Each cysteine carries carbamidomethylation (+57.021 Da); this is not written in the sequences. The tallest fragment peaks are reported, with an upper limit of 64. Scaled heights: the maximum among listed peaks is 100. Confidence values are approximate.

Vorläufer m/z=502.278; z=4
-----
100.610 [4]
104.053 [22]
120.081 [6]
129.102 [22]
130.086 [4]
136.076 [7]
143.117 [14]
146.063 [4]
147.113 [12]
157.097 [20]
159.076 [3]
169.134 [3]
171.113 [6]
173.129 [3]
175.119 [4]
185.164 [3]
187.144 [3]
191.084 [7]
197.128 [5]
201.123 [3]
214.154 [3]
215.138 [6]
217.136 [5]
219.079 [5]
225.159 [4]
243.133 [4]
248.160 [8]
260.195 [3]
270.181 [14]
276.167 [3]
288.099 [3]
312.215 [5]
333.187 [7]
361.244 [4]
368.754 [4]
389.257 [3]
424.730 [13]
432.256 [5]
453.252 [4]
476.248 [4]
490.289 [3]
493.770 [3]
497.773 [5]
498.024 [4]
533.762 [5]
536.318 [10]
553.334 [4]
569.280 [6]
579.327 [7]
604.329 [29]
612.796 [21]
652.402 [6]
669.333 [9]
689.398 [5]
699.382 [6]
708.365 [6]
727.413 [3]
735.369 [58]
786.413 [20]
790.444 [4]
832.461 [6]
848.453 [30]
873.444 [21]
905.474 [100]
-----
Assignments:
175.119 → y1
276.167 → y2
333.187 → y3
432.256 → y4
579.327 → y5
708.365 → y6
476.248 → y8++
533.762 → y9++
569.280 → y10++
612.796 → y11++
669.333 → y12++
553.334 → b5-NH3
652.402 → b6-NH3
214.154 → a2
497.773 → parent-H2O++++
498.024 → parent-NH3++++
120.081 → imm F
Assignment: QISKLVLSADDKEFVGTR - near certain, 99%
Modifications: none
Theoretical neutral mass: 2005.0844 Da
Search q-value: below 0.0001
Observed mass: 2005.083 Da
Probably mixed in: VGLMNELTK/2 at m/z 502.78, with y1 147.113, b2 157.097, y2 248.160, b3 270.181, y3 361.244, y4 490.289, y5 604.329, y6 735.369, y7 848.453, y8 905.474

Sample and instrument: Protein digestion was performed with trypsin. The spectra come from Orbitrap Exploris 480, and fragmentation was by HCD.